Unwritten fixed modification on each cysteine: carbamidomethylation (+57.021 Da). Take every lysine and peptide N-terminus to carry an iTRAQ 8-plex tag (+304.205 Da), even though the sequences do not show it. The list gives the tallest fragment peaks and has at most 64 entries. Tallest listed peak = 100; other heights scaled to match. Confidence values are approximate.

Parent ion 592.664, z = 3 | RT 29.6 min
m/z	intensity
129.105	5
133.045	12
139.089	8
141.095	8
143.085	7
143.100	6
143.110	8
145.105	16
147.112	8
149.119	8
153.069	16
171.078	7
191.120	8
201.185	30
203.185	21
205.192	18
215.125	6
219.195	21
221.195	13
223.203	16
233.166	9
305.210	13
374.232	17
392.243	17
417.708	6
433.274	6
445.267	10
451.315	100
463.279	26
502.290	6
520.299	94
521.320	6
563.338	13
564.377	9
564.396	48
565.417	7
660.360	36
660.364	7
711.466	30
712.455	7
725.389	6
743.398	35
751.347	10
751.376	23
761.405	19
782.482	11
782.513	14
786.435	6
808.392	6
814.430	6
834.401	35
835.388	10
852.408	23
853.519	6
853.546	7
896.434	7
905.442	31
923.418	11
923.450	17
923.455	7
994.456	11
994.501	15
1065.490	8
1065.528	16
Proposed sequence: SAGACTAAAFLK - confident
Mods: only the fixed ones
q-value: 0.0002
From protein: Cytosol aminopeptidase (LAP3, A0ABI7ZES9)
Residues: 476-487
Order not shown by the fragments: A4-C5
Peaks accounted for: 305.210 tag ion, 392.243 b1, 445.267 b2-H2O, 451.315 y1, 463.279 b2, 502.290 b3-H2O, 520.299 b3, 564.396 y2, 711.466 y3, 751.376 b5, 782.513 y4, 834.401 b6-H2O, 852.408 b6, 853.546 y5, 905.442 b7-H2O, 923.455 b7, 994.501 b8, 1065.528 b9

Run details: Organism of origin: Felis catus. The sample: time: 7 days post-infection. Proteins were cut into peptides with trypsin. Spectra were acquired on TripleTOF 5600.